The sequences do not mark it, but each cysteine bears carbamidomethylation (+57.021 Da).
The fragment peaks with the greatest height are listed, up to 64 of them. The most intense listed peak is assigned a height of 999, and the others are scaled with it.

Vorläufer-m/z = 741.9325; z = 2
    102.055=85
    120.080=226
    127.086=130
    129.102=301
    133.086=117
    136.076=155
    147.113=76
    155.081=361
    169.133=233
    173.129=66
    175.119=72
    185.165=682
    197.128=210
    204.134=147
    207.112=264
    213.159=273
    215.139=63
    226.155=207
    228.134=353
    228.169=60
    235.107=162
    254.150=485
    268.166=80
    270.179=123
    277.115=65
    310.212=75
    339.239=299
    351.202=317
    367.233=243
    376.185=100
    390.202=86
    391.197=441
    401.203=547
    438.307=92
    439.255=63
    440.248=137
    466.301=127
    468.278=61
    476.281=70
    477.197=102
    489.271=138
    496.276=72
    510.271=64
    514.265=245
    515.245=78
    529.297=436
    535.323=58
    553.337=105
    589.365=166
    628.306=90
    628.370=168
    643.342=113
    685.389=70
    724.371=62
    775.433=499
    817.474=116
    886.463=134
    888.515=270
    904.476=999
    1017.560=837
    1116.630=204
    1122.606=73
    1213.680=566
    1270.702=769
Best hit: VIGPVIEFVKPGID, almost certain, 99%
Mods: none
Formula: C71H115N15O19
Theoretical neutral mass: 1481.8494 Da
Matched intensity: 68%
Backbone bonds with an ion: 9 of 13
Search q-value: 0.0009
Specificity: one end was not made by the enzyme
Order not shown by the fragments: V1-I2, P11-D14
Identified fragments:
- imm. E, 102.055
- imm. F, 120.080
- GP-CO internal, 127.086
- GP internal, 155.081
- PV-CO internal, 169.133
- a2, 185.165
- PV internal, 197.128
- b2, 213.159
- KP internal, 226.155
- VK internal, 228.169
- GPV internal, 254.150
- IGP internal, 268.166
- b3, 270.179
- PVI internal, 310.212
- a4, 339.239
- b4, 367.233
- EFV internal, 376.185
- IEF internal, 390.202
- y4, 401.203
- a5, 438.307
- PVIE internal, 439.255
- b5, 466.301
- VIEF internal, 489.271
- y5, 529.297
- y6, 628.370
- PVIEFV internal, 685.389
- y7, 775.433
- y8-H2O, 886.463
- y8, 904.476
- y9, 1017.560
- y10, 1116.630
- y11, 1213.680
- y12, 1270.702

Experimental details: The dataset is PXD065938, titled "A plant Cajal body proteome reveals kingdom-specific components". The sample material stems from Nicotiana benthamiana. Sample details: material: leaf nuclear fractions and isolated Cajal bodies; extract: fluorescence-activated sorted nuclei and particles, crosslink reversed; method: label-free, Orbitrap Exploris 480, top20 HCD; pooled peak list. The peptides result from digestion with trypsin. Multiply charged fragments may be listed at their singly charged m/z, since the data were charge-deconvoluted.